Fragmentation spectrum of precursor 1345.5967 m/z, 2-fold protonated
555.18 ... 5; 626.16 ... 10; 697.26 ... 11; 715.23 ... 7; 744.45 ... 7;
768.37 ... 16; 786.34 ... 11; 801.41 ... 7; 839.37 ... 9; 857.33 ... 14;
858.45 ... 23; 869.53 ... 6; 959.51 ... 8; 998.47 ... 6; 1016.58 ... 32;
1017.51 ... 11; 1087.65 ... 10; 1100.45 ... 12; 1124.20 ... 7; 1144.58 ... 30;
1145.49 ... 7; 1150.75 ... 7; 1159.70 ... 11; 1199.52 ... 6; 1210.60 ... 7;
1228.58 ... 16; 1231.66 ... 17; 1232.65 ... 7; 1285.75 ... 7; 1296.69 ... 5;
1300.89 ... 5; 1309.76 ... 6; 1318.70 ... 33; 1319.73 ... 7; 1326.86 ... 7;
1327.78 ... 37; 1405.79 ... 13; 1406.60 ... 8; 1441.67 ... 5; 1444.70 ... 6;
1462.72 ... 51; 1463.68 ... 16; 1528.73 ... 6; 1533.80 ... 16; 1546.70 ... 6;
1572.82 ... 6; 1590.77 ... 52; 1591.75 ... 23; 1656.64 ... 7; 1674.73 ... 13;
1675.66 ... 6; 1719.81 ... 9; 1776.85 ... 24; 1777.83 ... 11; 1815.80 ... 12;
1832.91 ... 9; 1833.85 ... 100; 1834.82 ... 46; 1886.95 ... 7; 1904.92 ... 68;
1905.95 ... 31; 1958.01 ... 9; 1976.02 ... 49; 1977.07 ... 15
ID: EGADAEAAAAGGEGAGSSSGAGTGGGGGGLGAAGK
Posterior probability: 0.99
Calculated mass: 2689.1812 Da | Explained intensity: 93% | Cleavages seen: 20 of 34 | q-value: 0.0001 | Protein match: non-specific serine/threonine protein kinase (CHLRE_11g467568v5, A0A2K3D7A2) | Location: 298-332 | Observed mass: 2689.179 Da | Residues the ladder does not order: E1-D4, E6-A8, G26-K35
Matched peaks:
555.18 ... 5 b(6)-H2O; 626.16 ... 10 b(7)-H2O; 697.26 ... 11 b(8)-H2O; 715.23 ... 7 b(8); 744.45 ... 7 y(10);
768.37 ... 16 b(9)-H2O; 786.34 ... 11 b(9); 801.41 ... 7 y(11); 839.37 ... 9 b(10)-H2O; 857.33 ... 14 b(10);
858.45 ... 23 y(12); 869.53 ... 6 ?; 959.51 ... 8 y(13); 998.47 ... 6 y(14)-H2O; 1016.58 ... 32 y(14);
1017.51 ... 11 y(14)+i; 1087.65 ... 10 y(15); 1100.45 ... 12 b(13); 1124.20 ... 7 y(30)^2; 1144.58 ... 30 y(16);
1145.49 ... 7 y(16)+i; 1150.75 ... 7 y(31)-H2O^2; 1159.70 ... 11 y(31)^2; 1199.52 ... 6 ?; 1210.60 ... 7 b(15)-H2O;
1228.58 ... 16 b(15); 1231.66 ... 17 y(17); 1232.65 ... 7 y(17)+i; 1285.75 ... 7 b(16); 1296.69 ... 5 ?;
1300.89 ... 5 ?; 1309.76 ... 6 ?; 1318.70 ... 33 y(18); 1319.73 ... 7 y(18)+i; 1326.86 ... 7 ?;
1327.78 ... 37 ?; 1405.79 ... 13 y(19); 1406.60 ... 8 y(19)+i; 1441.67 ... 5 b(18)-H2O; 1444.70 ... 6 y(20)-H2O;
1462.72 ... 51 y(20); 1463.68 ... 16 y(20)+i; 1528.73 ... 6 b(19)-H2O; 1533.80 ... 16 y(21); 1546.70 ... 6 b(19);
1572.82 ... 6 y(22)-H2O; 1590.77 ... 52 y(22); 1591.75 ... 23 y(22)+i; 1656.64 ... 7 b(21)-H2O; 1674.73 ... 13 b(21);
1675.66 ... 6 b(21)+i; 1719.81 ... 9 y(23); 1776.85 ... 24 y(24); 1777.83 ... 11 y(24)+i; 1815.80 ... 12 y(25)-H2O or b(23)-NH3;
1832.91 ... 9 b(23); 1833.85 ... 100 y(25); 1834.82 ... 46 y(25)+i; 1886.95 ... 7 y(26)-H2O; 1904.92 ... 68 y(26);
1905.95 ... 31 y(26)+i; 1958.01 ... 9 y(27)-H2O; 1976.02 ... 49 y(27); 1977.07 ... 15 y(27)+i

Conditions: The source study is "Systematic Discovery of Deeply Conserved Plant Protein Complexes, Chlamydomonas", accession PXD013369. The sample under study is from Chlamydomonas reinhardtii. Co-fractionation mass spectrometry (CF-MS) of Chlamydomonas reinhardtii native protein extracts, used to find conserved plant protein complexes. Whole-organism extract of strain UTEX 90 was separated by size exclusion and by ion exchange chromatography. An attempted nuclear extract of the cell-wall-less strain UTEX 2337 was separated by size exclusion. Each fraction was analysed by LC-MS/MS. The sample: run type: fraction series; material: whole cells; fraction: 50. enzyme=trypsin. The method of fragmentation was CID. The fragment scans are low resolution (about ±0.5 m/z).